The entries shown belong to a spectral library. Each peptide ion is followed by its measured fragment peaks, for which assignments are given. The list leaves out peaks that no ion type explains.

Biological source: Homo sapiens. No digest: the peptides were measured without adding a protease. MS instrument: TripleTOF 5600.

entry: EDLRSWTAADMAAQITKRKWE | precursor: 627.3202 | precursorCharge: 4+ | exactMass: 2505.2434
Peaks
• mz: 159.090, int: 18 = immonium W
• mz: 258.108, int: 35 = int. AAD
• mz: 318.116, int: 29 = int. ADM
• mz: 462.226, int: 19 = y3
• mz: 622.828, int: 16 = precursor-H2O^4
• mz: 681.384, int: 21 = y11^2
• mz: 738.884, int: 29 = y12^2
• mz: 746.426, int: 26 = y5
• mz: 759.391, int: 24 = a6
• mz: 769.368, int: 17 = b6-H2O
• mz: 787.374, int: 19 = b6
• mz: 809.926, int: 55 = y14^2
• mz: 847.481, int: 37 = y6
• mz: 860.448, int: 23 = y15^2
• mz: 870.404, int: 35 = b7-H2O
• mz: 888.417, int: 35 = b7
• mz: 941.457, int: 26 = b8-H2O
• mz: 959.474, int: 26 = b8
• mz: 960.557, int: 25 = y7
• mz: 1088.637, int: 26 = y8
• mz: 1145.548, int: 27 = b10
• mz: 1159.666, int: 34 = y9
• mz: 1230.704, int: 70 = y10
• mz: 1361.761, int: 60 = y11
• mz: 1476.784, int: 98 = y12
• mz: 1547.817, int: 100 = y13
Chance of being right: 99%